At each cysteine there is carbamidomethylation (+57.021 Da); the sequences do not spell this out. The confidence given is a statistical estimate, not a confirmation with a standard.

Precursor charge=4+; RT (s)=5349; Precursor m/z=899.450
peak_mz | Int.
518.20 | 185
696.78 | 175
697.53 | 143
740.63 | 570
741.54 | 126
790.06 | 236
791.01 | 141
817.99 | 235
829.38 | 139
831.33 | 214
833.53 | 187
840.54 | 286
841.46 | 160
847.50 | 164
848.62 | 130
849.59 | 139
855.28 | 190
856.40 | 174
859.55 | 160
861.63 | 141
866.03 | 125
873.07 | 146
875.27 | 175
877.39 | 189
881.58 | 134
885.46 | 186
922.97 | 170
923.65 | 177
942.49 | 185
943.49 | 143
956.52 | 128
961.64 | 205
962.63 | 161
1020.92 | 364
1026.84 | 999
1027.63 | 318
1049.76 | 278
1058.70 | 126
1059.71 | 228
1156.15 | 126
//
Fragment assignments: y6 (875.27) | y12++ (740.63) | y13++ (790.06) | y14++ (840.54) | y16++ (961.64) | y21+++ (817.99) | y24+++ (922.97) | y27+++ (1026.84) | y28+++ (1059.71) | b5 (518.20) | b8 (829.38) | b9 (942.49) | b20++ (1058.70) | b9 M+1 (943.49)
Candidate peptides: {"SSEDVPLTISDPDLGFLETVSPGYSIHTYLWR": "90%"}
Modified residues: none | Calculated mass: 3593.7566 Da

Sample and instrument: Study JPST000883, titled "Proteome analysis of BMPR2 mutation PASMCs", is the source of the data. Material from Mus musculus was analysed. Proteomic LC-MS/MS on an Orbitrap Fusion with CID fragmentation. Sample conditions: material: pulmonary artery smooth muscle cells; genotype: BMPR2 mutant, PERK conditional knockout; treatment: hypoxia. The protease here was trypsin. Analysis was carried out on Orbitrap Fusion ETD. The fragment scans are low resolution (about ±0.5 m/z).